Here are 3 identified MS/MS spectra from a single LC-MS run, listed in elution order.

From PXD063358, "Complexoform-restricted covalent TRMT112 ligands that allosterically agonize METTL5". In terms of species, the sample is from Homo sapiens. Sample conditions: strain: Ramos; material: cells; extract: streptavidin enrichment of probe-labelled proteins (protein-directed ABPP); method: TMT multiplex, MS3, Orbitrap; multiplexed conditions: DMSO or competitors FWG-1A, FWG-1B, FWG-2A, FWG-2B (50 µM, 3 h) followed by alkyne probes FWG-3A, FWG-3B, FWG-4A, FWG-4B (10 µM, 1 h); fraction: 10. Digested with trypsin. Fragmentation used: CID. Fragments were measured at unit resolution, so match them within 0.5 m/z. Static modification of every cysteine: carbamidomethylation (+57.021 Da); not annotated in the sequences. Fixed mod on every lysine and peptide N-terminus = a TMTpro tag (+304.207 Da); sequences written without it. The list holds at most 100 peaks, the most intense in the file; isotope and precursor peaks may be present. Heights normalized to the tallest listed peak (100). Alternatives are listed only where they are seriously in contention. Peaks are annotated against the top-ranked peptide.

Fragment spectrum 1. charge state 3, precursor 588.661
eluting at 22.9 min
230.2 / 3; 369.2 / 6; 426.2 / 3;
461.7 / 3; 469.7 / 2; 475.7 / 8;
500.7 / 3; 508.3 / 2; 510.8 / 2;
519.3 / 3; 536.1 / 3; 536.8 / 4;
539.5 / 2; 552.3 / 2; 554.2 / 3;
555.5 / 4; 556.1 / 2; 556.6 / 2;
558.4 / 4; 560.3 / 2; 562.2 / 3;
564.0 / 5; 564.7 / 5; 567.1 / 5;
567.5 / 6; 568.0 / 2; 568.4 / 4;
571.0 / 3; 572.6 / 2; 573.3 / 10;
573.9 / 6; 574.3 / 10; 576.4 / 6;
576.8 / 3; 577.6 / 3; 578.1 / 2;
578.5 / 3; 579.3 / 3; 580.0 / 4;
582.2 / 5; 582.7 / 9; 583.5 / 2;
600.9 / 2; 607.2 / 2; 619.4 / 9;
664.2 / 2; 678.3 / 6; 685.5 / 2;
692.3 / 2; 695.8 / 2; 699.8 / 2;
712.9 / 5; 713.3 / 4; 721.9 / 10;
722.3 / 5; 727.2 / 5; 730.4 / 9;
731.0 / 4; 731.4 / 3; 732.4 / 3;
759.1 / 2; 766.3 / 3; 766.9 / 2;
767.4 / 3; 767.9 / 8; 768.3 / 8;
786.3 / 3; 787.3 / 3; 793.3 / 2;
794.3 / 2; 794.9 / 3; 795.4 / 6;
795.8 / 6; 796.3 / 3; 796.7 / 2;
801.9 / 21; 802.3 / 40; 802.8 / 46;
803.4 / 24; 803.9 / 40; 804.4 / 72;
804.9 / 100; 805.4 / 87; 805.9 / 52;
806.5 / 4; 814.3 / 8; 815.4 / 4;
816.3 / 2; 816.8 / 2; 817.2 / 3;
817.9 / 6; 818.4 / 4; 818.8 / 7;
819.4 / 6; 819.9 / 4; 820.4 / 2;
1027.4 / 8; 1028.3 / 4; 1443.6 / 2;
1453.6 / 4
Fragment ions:
727.2: y6+
814.3: y7+
1027.4: y10+
475.7: b4++
519.3: b5++
721.9: b9++
582.7: precursor-H2O+++
815.4: y7+ 13C
1028.3: y10+ 13C
Ranked matches:
  KGGVSCGTSFR: probable, 90%

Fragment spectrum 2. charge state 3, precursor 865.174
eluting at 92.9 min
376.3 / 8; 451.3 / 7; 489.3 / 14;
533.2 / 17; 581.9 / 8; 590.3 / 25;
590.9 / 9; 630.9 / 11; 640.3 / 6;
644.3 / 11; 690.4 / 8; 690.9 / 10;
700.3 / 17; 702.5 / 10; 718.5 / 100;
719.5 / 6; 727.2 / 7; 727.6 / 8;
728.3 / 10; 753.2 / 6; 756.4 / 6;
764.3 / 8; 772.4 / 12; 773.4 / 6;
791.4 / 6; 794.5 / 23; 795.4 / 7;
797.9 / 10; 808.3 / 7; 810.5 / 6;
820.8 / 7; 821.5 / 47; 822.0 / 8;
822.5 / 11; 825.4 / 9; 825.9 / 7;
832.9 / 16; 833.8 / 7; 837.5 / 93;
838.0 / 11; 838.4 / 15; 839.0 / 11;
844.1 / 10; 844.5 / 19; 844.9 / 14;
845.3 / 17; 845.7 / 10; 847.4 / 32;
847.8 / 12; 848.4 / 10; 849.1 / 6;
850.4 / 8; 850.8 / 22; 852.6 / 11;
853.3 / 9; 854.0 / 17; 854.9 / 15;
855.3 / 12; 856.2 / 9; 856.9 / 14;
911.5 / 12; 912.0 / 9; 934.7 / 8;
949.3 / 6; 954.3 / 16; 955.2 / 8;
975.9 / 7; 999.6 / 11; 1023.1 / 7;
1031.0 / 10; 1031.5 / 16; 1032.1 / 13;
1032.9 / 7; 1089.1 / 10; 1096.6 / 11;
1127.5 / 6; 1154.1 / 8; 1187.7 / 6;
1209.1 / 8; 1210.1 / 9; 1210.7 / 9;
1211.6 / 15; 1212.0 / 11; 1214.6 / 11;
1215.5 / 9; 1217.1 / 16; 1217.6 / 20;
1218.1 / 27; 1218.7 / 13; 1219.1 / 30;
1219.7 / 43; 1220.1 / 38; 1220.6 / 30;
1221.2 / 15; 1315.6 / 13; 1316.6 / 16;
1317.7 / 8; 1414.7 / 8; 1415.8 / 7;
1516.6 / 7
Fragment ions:
644.3: y5+
772.4: y6+
999.6: y8+
1127.5: y9+
1214.6: y10+
1315.6: y11+
1414.7: y12+
1031.0: y15++
1089.1: y16++
533.2: b2+
590.3: b5++
690.4: b7++
797.9: b9++
855.3: b10++
911.5: b11++
1032.1: b13++
1096.6: b14++
1210.1: b16++
773.4: y6+ 13C
1215.5: y10+ 13C
1415.8: y12+ 13C
Ranked matches:
  LDKLTVTSQNLQLENLR: probable, 90%

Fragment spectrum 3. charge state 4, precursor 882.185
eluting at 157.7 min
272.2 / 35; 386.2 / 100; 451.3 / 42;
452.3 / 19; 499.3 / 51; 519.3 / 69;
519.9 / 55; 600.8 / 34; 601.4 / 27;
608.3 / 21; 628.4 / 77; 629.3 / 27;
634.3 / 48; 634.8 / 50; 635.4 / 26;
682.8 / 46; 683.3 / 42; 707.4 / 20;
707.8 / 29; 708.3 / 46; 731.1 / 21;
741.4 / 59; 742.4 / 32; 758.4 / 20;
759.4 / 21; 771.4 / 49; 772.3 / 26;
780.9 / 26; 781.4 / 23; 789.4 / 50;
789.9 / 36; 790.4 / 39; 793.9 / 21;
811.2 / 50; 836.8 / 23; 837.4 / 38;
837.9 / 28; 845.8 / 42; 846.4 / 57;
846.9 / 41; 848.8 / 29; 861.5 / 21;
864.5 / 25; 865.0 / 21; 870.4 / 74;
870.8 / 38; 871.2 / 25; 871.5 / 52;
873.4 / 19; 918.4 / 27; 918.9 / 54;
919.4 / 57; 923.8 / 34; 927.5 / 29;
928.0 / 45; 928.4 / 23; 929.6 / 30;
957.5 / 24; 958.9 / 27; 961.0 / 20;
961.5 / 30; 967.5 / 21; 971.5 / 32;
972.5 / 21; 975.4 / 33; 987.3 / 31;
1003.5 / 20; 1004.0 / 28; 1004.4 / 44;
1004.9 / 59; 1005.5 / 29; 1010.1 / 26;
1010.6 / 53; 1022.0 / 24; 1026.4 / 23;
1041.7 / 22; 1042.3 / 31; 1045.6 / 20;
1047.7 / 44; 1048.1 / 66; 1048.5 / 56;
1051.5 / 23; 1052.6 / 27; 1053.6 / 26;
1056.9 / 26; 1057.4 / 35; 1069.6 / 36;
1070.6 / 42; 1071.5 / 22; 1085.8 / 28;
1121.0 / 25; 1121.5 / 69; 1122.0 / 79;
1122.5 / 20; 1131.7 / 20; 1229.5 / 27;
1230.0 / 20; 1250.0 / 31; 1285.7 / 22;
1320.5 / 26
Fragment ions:
272.2: y2+
386.2: y3+
499.3: y4+
628.4: y5+
741.4: y6+
1051.5: y8+
837.4: y14++
918.9: y15++
975.4: y16++
1250.0: y21++
608.3: b3+
771.4: b4+
870.4: b5+
957.5: b6+
928.0: b14++
971.5: b15++
1121.0: y18++ or b18++
1285.7: y10+ or b10+
629.3: y5+ 13C
742.4: y6+ 13C
772.3: b4+ 13C
Ranked matches:
  M(+15.99)VGYVSAGTVEYLYSQDGSFYFLELNPR: secure, 99%